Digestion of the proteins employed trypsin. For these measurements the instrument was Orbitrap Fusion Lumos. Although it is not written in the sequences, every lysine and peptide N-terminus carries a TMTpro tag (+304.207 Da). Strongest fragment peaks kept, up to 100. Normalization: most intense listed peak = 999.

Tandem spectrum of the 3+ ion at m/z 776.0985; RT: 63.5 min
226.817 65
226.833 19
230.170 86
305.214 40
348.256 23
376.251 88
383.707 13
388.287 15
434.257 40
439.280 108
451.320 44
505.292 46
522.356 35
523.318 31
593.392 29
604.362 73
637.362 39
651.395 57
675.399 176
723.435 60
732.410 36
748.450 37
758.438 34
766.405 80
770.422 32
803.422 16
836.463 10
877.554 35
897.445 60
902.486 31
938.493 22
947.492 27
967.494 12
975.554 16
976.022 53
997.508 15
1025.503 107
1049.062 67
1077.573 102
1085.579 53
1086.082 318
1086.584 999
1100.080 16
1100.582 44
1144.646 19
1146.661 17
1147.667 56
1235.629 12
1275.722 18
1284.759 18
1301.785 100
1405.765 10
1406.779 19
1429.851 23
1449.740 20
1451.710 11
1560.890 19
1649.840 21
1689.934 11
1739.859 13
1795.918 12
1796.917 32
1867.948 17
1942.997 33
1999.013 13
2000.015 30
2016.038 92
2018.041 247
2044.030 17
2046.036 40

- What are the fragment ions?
  305.214 cleaved tag, 348.256 a1, 376.251 b1, 439.280 y5 2+, 451.320 y1, 522.356 y2, 523.318 b2, 593.392 y3, 637.362 b3, 651.395 y9 2+, 766.405 b4, 770.422 parent-NH3 3+, 803.422 b11 2+, 836.463 y12-H2O 2+, 877.554 y5, 897.445 b5, 902.486 y13 2+, 938.493 b14 2+, 975.554 y6-NH3, 976.022 y14 2+, 997.508 a6, 1025.503 b6, 1235.629 b8, 1284.759 y9-NH3, 1301.785 y9, 1429.851 y10, 1449.740 b10, 1560.890 y11, 1689.934 y12

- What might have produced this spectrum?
  AFNEMQPIVDRQAAK
Certainty: 99%

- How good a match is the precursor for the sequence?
  Calculated m/z 776.0993 implies an error of -1.0 ppm.

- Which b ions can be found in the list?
  b1, b2, b3, b4, b5, b6, b8, b10, b11 and b14.

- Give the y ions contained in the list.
  y1, y2, y3, y5, y9, y10, y11, y12, y13 and y14.

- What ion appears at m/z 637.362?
  Identity of m/z 637.362: b3 - the first 3 residues (AFN), charge 1+.